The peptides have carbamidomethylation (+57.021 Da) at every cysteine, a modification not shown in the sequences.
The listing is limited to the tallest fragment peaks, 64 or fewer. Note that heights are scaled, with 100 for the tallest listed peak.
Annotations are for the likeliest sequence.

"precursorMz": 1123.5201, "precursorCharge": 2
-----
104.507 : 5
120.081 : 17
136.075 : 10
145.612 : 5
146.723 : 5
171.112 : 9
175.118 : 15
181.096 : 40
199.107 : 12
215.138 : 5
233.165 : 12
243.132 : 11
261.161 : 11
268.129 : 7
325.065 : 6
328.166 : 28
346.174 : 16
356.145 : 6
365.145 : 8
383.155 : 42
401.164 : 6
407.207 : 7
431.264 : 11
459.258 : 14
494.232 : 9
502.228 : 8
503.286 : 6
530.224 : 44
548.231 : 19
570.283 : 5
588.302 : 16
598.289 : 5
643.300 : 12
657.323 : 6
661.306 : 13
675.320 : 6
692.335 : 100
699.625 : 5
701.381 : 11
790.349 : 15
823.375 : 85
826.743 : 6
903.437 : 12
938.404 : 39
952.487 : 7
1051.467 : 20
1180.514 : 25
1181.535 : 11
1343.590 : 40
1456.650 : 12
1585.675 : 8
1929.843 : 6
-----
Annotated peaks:
y(3) 407.207
y(4) 494.232
y(6) 692.335
y(7) 823.375
y(8) 938.404
y(9) 1051.467
y(10) 1180.514
y(11) 1343.590
y(12) 1456.650
b(4) 401.164
b(5) 548.231
b(6) 661.306
b(7) 790.349
b(8) 903.437
y(6)-NH3 675.320
b(4)-H2O 383.155
b(5)-H2O 530.224
b(6)-H2O 643.300
int PT-CO 171.112
int PT-H2O 181.096
int PT 199.107
int IE-CO 215.138
int IE 243.132
int PTF-H2O 328.166
int PTF 346.174
int PTFI 459.258
int FIEL 503.286
int PTFIE 588.302
int PTFIEL 701.381
immonium F 120.081
immonium Y 136.075
Top candidate: DSPTFIELYELDMPTSAM(ox)R(me), probability 50%
Neutral mass: 2245.026 Da

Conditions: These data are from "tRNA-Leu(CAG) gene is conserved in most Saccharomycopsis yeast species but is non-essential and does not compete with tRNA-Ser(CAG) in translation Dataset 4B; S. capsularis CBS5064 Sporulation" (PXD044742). This sample is of Saccharomycopsis capsularis origin. Enzyme: trypsin. These spectra were measured on Q Exactive. Multiply charged fragments may be listed at their singly charged m/z, since the data were charge-deconvoluted.